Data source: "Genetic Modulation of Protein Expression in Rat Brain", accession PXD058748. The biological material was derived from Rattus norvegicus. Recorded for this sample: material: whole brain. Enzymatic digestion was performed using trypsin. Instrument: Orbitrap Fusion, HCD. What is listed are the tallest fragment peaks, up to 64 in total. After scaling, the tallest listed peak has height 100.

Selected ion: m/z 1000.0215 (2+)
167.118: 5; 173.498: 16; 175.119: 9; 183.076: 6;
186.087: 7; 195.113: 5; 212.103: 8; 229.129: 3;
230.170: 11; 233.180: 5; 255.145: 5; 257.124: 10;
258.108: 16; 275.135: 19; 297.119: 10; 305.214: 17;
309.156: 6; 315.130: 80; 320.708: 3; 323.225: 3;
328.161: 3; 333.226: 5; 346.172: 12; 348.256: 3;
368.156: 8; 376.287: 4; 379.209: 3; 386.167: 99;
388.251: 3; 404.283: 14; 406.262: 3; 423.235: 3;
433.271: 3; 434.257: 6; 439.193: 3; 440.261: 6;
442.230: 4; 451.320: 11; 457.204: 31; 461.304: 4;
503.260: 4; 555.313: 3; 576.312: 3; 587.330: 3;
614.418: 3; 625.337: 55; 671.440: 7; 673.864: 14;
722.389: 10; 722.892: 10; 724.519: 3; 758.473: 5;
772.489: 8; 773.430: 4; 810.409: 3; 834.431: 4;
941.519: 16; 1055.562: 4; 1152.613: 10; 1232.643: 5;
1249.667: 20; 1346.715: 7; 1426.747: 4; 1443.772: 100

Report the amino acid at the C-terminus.
Arginine, written R.

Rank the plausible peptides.
[+42.0106]-SAGGAAVPPPPNPAVSFPAPR
Est. probability: 99%
Could also be: none found

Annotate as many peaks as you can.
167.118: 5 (internal PP-CO); 173.498: 16 (unassigned); 175.119: 9 (y(1)); 183.076: 6 (b(2)-H2O);
186.087: 7 (internal AGG); 195.113: 5 (internal PP); 212.103: 8 (internal PN); 229.129: 3 (unassigned);
230.170: 11 (unassigned); 233.180: 5 (unassigned); 255.145: 5 (y(2)-NH3); 257.124: 10 (internal AGGA);
258.108: 16 (b(3)); 275.135: 19 (unassigned); 297.119: 10 (b(4)-H2O); 305.214: 17 (unassigned);
309.156: 6 (internal PPN); 315.130: 80 (b(4)); 320.708: 3 (unassigned); 323.225: 3 (unassigned);
328.161: 3 (unassigned); 333.226: 5 (unassigned); 346.172: 12 (unassigned); 348.256: 3 (unassigned);
368.156: 8 (b(5)-H2O); 376.287: 4 (unassigned); 379.209: 3 (unassigned); 386.167: 99 (b(5));
388.251: 3 (unassigned); 404.283: 14 (unassigned); 406.262: 3 (unassigned); 423.235: 3 (y(4)-NH3);
433.271: 3 (unassigned); 434.257: 6 (unassigned); 439.193: 3 (b(6)-H2O); 440.261: 6 (y(4));
442.230: 4 (unassigned); 451.320: 11 (unassigned); 457.204: 31 (b(6)); 461.304: 4 (unassigned);
503.260: 4 (internal PPPPN); 555.313: 3 (unassigned); 576.312: 3 (internal PPNPAV); 587.330: 3 (y(5));
614.418: 3 (unassigned); 625.337: 55 (y(12)++); 671.440: 7 (unassigned); 673.864: 14 (y(13)++);
722.389: 10 (y(14)++); 722.892: 10 (y(14)++ isotope); 724.519: 3 (unassigned); 758.473: 5 (unassigned);
772.489: 8 (unassigned); 773.430: 4 (y(7)); 810.409: 3 (unassigned); 834.431: 4 (unassigned);
941.519: 16 (y(9)); 1055.562: 4 (y(10)); 1152.613: 10 (y(11)); 1232.643: 5 (y(12)-NH3);
1249.667: 20 (y(12)); 1346.715: 7 (y(13)); 1426.747: 4 (y(14)-NH3); 1443.772: 100 (y(14))

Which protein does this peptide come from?
Mal, T-cell differentiation protein 2 (Mal2, A0ABK0LCG0), residues 2 to 22.

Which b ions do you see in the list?
b3, b4, b5 and b6.

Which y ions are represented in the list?
y1, y4, y5, y7, y9, y10, y11, y12, y13 and y14.